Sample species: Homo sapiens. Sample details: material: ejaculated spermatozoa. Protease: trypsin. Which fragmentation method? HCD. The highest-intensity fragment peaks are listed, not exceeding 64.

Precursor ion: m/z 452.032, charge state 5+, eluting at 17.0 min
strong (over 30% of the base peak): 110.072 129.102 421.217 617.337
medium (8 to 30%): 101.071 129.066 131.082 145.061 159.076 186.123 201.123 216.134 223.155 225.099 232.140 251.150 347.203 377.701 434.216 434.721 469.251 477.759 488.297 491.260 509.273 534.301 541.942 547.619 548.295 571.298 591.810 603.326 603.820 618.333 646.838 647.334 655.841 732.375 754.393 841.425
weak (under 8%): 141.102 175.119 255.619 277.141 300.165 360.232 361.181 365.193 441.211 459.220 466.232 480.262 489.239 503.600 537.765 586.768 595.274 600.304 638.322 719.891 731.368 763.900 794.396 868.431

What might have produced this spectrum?
GKSGQSADSKQDLLSHEQKGR [99%]

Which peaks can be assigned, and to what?
175.119 y1+ +R
232.140 y2+ +G
360.232 y3+ +K
488.297 y4+ +Q
617.337 y5+ +E
754.393 y6+ +H
377.701 y6++
841.425 y7+ +S
421.217 y7++
477.759 y8++ +L
534.301 y9++ +L
591.810 y10++ +D
655.841 y11++ +Q
719.891 y12++ +K
480.262 y12+++
509.273 y13+++ +S
547.619 y14+++ +D
571.298 y15+++ +A
600.304 y16+++ +S
186.123 b2+ +GK
537.765 b11++
595.274 b12++ +D
300.165 y5-H2O++
469.251 y8-NH3++
646.838 y11-H2O++
647.334 y11-NH3++
441.211 b5-NH3+
586.768 b12-NH3++
131.082 internal-SA-CO
145.061 internal-SG
159.076 internal-SA
201.123 internal-LS
216.134 internal-KS
225.099 internal-SH
459.220 internal-DSKQ
101.071 Q immonium
110.072 H immonium

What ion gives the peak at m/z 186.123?
The ion b2+ gives the peak at m/z 186.123; it corresponds to the first 2 residues (GK), charge 1+.